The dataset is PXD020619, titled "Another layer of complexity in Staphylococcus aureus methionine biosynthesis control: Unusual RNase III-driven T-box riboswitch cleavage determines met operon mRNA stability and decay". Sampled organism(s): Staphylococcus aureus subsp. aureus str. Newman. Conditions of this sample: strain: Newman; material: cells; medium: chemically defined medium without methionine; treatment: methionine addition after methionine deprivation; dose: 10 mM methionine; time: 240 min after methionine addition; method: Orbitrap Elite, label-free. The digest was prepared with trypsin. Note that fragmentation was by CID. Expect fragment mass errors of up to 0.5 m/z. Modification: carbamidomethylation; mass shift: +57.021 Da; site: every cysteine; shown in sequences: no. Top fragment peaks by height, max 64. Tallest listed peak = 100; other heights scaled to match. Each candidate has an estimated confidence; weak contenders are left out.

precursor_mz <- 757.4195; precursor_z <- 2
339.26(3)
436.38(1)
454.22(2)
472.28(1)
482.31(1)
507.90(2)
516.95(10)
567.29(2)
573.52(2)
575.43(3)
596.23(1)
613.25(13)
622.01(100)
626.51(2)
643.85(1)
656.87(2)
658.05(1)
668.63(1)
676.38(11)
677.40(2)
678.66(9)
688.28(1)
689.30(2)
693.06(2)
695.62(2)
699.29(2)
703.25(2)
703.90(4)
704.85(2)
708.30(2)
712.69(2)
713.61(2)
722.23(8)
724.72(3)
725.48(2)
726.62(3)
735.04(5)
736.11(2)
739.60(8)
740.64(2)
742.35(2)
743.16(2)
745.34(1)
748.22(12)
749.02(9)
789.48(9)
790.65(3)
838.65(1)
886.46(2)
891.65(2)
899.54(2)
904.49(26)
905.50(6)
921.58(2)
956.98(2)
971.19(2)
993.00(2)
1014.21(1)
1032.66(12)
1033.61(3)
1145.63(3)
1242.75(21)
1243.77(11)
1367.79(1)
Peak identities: 454.22 a5, 516.95 y9^2, 575.43 y5, 622.01 y11^2, 676.38 y6, 677.40 y6 M+1, 678.66 y12^2, 708.30 b7-17, 725.48 b7, 748.22 precursor-18^2, 789.48 y7, 790.65 y7 M+1, 904.49 y8, 905.50 y8 M+1, 1032.66 y9, 1033.61 y9 M+1, 1145.63 y10, 1242.75 y11, 1243.77 y11 M+1
ID: SAIPLKDLTNTNAR
Confidence in the match: 99%
Runners-up: none
Matched intensity: 68% | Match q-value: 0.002 | Source protein: 2,3,4,5-tetrahydropyridine-2,6-dicarboxylate N-acetyltransferase (dapH, A6QGU8) | Residues: 81-94 | Specificity: one end was not made by the enzyme